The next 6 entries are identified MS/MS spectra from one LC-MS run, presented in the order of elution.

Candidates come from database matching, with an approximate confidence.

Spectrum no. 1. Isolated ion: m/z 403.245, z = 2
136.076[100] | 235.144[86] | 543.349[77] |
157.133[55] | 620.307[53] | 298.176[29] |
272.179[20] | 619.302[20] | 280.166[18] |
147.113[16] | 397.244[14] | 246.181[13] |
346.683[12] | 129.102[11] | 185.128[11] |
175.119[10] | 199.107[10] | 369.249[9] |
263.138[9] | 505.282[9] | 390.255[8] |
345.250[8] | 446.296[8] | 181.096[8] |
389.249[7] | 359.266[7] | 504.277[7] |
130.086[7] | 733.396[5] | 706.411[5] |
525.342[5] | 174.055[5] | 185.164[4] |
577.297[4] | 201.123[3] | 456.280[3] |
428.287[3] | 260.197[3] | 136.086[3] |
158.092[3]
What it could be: {"VYPTVVK": "99%"}
PTMs: none
Cleavages seen: 6 of 6
Labelled peaks: y1 at 147.113, y2 at 246.181, y3 at 345.250, y4 at 446.296, y5 at 543.349, y5(2+) at 272.179, y6 at 706.411, b2 at 263.138, y1-H2O at 129.102, y1-NH3 at 130.086, y4-H2O at 428.287, y5-H2O at 525.342, a2 at 235.144, internal PT-H2O at 181.096, internal PT at 199.107, internal TV at 201.123, internal PTV-H2O at 280.166, internal PTV at 298.176, internal PTVV at 397.244, imm Y at 136.076

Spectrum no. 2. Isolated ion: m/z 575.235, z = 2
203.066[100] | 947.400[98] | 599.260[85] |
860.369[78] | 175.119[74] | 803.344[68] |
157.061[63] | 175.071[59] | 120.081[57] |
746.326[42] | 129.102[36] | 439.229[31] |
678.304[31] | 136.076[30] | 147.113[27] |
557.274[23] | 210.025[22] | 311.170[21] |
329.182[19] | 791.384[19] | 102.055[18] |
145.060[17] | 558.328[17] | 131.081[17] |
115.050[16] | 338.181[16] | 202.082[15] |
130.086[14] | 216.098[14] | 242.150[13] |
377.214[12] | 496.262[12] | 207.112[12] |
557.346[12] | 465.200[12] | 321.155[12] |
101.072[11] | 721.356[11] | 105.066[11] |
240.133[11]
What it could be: {"SDSGGFC[Carbamidomethyl]TYR": "99%"}
PTMs: carbamidomethylation on C7
Cleavages seen: 8 of 9
Labelled peaks: y1 at 175.119, y2 at 338.181, y3 at 439.229, y4 at 599.260, y5 at 746.326, y6 at 803.344, y7 at 860.369, y8 at 947.400, b2 at 203.066, y2-NH3 at 321.155, y8-H2O(2+) at 465.200, a2 at 175.071, internal GG at 115.050, internal SG at 145.060, internal SGG at 202.082, imm F at 120.081, imm Y at 136.076

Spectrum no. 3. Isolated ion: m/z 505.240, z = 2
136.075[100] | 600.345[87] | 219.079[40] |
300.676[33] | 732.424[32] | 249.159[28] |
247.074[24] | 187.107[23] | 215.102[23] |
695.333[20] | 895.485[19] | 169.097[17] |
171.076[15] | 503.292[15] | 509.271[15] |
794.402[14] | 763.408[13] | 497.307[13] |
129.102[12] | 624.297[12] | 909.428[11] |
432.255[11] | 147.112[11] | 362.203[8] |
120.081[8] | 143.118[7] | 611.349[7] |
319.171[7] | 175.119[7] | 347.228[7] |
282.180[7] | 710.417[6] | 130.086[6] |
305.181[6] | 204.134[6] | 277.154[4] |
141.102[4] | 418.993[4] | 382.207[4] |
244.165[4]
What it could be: {"DMYPAISGR": "90%"}
PTMs: none
Cleavages seen: 6 of 8
Labelled peaks: y1 at 175.119, y3 at 319.171, y4 at 432.255, y5 at 503.292, y6 at 600.345, y6(2+) at 300.676, y7 at 763.408, y7(2+) at 382.207, b2 at 247.074, a2 at 219.079, internal PA-CO at 141.102, internal PA at 169.097, internal PAI at 282.180, imm Y at 136.075
Apparently also in the isolation window: VDVADFGTGK (2+, m/z 504.75): y1 at 147.112, y2 at 204.134, b2 at 215.102, y3 at 305.181, y4 at 362.203, y5 at 509.271, y6 at 624.297, y7 at 695.333, y8 at 794.402, y9 at 909.428

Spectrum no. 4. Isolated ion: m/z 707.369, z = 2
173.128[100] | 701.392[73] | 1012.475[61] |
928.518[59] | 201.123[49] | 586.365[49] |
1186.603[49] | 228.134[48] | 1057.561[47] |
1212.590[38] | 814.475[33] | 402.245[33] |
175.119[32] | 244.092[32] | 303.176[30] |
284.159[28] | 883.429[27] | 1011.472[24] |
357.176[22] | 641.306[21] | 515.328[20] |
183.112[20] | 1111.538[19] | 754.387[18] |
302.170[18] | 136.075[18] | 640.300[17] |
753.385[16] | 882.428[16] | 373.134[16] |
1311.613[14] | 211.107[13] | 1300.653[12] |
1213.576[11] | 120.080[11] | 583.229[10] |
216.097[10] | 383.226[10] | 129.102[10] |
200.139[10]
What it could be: {"INEENLDALVQR": "99%"}
PTMs: none
Cleavages seen: 11 of 11
Labelled peaks: y1 at 175.119, y2 at 303.176, y3 at 402.245, y4 at 515.328, y5 at 586.365, y6 at 701.392, y7 at 814.475, y8 at 928.518, y9 at 1057.561, y10 at 1186.603, y11 at 1300.653, b2 at 228.134, b3 at 357.176, b2-NH3 at 211.107, b5-NH3 at 583.229, a2 at 200.139, internal NE-CO at 216.097, internal NE at 244.092, internal NEE at 373.134

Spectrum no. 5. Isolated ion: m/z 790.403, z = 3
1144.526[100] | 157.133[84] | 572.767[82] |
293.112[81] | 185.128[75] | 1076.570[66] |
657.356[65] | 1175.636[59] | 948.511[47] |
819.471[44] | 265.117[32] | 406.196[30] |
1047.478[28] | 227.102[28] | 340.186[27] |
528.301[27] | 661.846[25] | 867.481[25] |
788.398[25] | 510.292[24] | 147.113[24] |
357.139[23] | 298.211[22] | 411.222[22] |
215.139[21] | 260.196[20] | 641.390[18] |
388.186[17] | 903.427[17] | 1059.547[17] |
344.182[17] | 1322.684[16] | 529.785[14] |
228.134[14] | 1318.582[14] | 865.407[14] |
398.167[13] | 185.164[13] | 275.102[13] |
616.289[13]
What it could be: {"AILTELPELASSPGSDMPNGEIK": "99%"}
PTMs: none
Cleavages seen: 14 of 22
Organism: Marchantia polymorpha
Labelled peaks: y1 at 147.113, y2 at 260.196, y6 at 657.356, y7 at 788.398, y8 at 903.427, y10 at 1047.478, y11 at 1144.526, y11(2+) at 572.767, y12(2+) at 616.289, y13 at 1318.582, b2 at 185.128, b3 at 298.211, b5 at 528.301, b6 at 641.390, b8 at 867.481, b5-H2O at 510.292, a2 at 157.133, internal LT at 215.139, internal PE at 227.102, internal ELP at 340.186, internal LTE at 344.182, internal PGSD at 357.139, internal PNGE at 398.167, internal PELA at 411.222

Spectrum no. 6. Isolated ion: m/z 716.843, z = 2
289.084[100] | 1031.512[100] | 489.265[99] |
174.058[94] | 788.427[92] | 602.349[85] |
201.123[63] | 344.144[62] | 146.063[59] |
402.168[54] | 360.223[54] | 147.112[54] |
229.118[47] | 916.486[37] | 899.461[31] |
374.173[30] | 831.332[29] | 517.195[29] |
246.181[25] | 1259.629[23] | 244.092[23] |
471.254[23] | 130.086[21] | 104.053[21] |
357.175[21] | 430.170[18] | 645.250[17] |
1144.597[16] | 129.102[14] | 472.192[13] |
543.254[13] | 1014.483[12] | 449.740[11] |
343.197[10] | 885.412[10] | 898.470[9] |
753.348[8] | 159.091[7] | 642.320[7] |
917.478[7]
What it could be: {"[Acetyl]-MDLDQWIENVK": "99%"}
PTMs: acetylation on the N-terminus
Cleavages seen: 10 of 10
Organism: Marchantia polymorpha
Labelled peaks: y1 at 147.112, y2 at 246.181, y3 at 360.223, y4 at 489.265, y5 at 602.349, y6 at 788.427, y7 at 916.486, y8 at 1031.512, y9 at 1144.597, y10 at 1259.629, b1 at 174.058, b2 at 289.084, b3 at 402.168, b4 at 517.195, b5 at 645.250, b6 at 831.332, y1-H2O at 129.102, y1-NH3 at 130.086, y3-NH3 at 343.197, y4-H2O at 471.254, y7-H2O at 898.470, y7-NH3 at 899.461, y7-H2O(2+) at 449.740, y8-NH3 at 1014.483, a1 at 146.063, a3 at 374.173, internal DL-CO at 201.123, internal DL at 229.118, internal DQ at 244.092, internal DLD at 344.144, internal LDQ at 357.175, internal DQW at 430.170, internal LDQW at 543.254, imm M at 104.053, imm W at 159.091

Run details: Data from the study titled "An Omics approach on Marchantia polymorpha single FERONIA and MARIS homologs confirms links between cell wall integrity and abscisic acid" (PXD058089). The specimen is from Marchantia polymorpha. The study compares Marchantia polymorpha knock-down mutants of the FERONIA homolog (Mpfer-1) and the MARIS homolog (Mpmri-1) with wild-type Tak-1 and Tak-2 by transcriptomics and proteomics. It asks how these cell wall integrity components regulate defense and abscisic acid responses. Recorded for this sample: run type: fraction series; material: thallus with rhizoids; pooled conditions: Tak-1, Tak-2, Mpfer-1, Mpmri-1; extract: strong cation exchange fractionation; fraction: SCX fraction 5. Proteolysis: trypsin. Instrument = Q Exactive Plus; fragmentation = HCD.